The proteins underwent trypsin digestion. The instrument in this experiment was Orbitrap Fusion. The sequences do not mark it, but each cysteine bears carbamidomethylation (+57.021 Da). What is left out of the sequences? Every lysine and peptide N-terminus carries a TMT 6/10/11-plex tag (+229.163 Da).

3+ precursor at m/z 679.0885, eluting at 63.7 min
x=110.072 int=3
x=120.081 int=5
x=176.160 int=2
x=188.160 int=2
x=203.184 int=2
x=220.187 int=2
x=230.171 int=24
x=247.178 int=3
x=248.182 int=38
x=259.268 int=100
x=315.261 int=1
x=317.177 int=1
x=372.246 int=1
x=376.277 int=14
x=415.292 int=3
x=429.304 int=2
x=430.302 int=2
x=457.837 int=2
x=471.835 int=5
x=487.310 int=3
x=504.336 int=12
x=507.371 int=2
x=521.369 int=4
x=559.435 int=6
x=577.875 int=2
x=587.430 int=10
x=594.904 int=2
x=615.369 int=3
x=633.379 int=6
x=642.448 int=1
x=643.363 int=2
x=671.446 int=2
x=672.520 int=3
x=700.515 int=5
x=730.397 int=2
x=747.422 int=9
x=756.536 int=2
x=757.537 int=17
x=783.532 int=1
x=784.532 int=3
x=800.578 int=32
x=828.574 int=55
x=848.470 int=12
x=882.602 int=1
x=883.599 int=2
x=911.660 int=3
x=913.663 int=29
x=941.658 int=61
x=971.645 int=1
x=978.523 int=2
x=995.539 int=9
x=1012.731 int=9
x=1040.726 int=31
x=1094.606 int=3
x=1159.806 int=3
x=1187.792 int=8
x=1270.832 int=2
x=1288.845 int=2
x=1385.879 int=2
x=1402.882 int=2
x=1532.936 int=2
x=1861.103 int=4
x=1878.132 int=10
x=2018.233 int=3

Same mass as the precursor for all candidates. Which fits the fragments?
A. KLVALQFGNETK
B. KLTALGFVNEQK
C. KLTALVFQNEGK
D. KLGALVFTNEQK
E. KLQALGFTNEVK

D, i.e. KLGALVFTNEQK.

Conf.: confident, 99%
Matched peaks:
- 376.277: y1 +K
- 504.336: y2 +Q
- 633.379: y3 +E
- 747.422: y4 +N
- 848.470: y5 +T
- 995.539: y6 +F
- 1094.606: y7 +V
- 587.430: b1 +K
- 700.515: b2 +L
- 757.537: b3 +G
- 828.574: b4 +A
- 941.658: b5 +L
- 1040.726: b6 +V
- 1187.792: b7 +F
- 1288.845: b8 +T
- 1402.882: b9 +N
- 487.310: y2-NH3
- 615.369: y3-H2O
- 730.397: y4-NH3
- 1270.832: b8-H2O
- 559.435: a1
- 672.520: a2
- 800.578: a4
- 913.663: a5
- 1012.731: a6
- 1159.806: a7
- 120.081: imm F
- 230.171: whole tag